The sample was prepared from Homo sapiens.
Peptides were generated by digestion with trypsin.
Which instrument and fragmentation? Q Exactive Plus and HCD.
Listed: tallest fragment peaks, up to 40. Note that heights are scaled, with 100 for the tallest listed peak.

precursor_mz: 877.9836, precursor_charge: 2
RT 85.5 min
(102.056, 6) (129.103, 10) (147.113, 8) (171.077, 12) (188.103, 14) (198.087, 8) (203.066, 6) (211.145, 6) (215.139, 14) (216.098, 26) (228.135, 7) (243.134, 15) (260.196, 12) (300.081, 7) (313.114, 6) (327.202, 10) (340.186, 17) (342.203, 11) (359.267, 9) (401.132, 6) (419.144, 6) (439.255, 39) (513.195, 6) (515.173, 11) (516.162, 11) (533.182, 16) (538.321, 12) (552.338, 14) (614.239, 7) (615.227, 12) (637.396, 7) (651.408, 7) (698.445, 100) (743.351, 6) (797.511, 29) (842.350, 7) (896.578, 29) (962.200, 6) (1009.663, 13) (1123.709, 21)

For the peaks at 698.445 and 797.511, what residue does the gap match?
Observed difference: 99.066. Matching residue: valine (V). Residue mass: 99.068.

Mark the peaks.
y1+ (147.113) | y2+ (260.196) | y3+ (359.267) | y6+ (698.445) | y7+ (797.511) | y8+ (896.578) | y9+ (1009.663) | y10+ (1123.709) | b2+ (216.098) | b5+ (533.182) | y1-H2O+ (129.103) | b2-H2O+ (198.087) | b3-H2O+ (313.114) | b4-NH3+ (401.132) | b5-H2O+ (515.173) | b5-NH3+ (516.162) | b6-H2O+ (614.239) | b6-NH3+ (615.227) | b8-NH3+ (842.350) | a2+ (188.103) | int(DS) (203.066) | int(PL) (211.145) | int(LE-CO) (215.139) | int(NL) (228.135) | int(LE) (243.134) | int(VNL) (327.202) | int(PLE) (340.186) | int(LEV) (342.203) | int(TDSD) (419.144) | int(VPLE) (439.255) | int(PLEVI) (552.338) | imm(E) (102.056)

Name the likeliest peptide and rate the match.
NTDSDVNLVVPLEVIK
Probability: 0.99
Not ruled out: none close

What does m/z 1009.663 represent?
Identity of m/z 1009.663: y9+ - the last 9 residues (LVVPLEVIK), charge 1+.

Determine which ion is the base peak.
At m/z 698.445 the ion is y6+, which denotes the last 6 residues (PLEVIK), charge 1+.

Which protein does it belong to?
Cap-specific mRNA (nucleoside-2'-O-)-methyltransferase 1 (CMTR1, Q8N1G2), residues 472 to 487.

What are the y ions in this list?
y1, y2, y3, y6, y7, y8, y9 and y10.